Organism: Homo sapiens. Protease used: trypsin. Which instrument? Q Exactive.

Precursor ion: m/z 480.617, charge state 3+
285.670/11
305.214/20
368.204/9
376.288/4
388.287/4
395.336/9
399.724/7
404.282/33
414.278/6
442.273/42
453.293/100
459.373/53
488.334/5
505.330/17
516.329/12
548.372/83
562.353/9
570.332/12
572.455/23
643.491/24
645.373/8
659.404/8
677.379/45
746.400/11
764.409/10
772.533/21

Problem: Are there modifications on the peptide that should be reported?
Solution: Affirmative: a TMTpro tag on the N-terminus and a TMTpro tag on K8.

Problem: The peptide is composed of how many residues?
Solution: The peptide has 8 residues.

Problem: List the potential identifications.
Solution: (tmtpro)-VTGDSQPK(tmtpro) (prob. 0.99)

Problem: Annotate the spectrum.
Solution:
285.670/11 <n/a>
305.214/20 <intact tag>
368.204/9 <n/a>
376.288/4 <a1>
388.287/4 <n/a>
395.336/9 <n/a>
399.724/7 <n/a>
404.282/33 <b1>
414.278/6 <n/a>
442.273/42 <n/a>
453.293/100 <n/a>
459.373/53 <n/a>
488.334/5 <n/a>
505.330/17 <b2>
516.329/12 <n/a>
548.372/83 <y2>
562.353/9 <b3>
570.332/12 <n/a>
572.455/23 <n/a>
643.491/24 <n/a>
645.373/8 <n/a>
659.404/8 <y3-NH3>
677.379/45 <b4>
746.400/11 <b5-H2O>
764.409/10 <b5>
772.533/21 <n/a>

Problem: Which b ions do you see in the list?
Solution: b1, b2, b3, b4 and b5.

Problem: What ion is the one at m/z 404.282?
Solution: The peak at m/z 404.282 belongs to b1, i.e. the first residue (V), charge 1+.

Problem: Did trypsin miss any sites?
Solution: None present.

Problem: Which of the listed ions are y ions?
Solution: y2.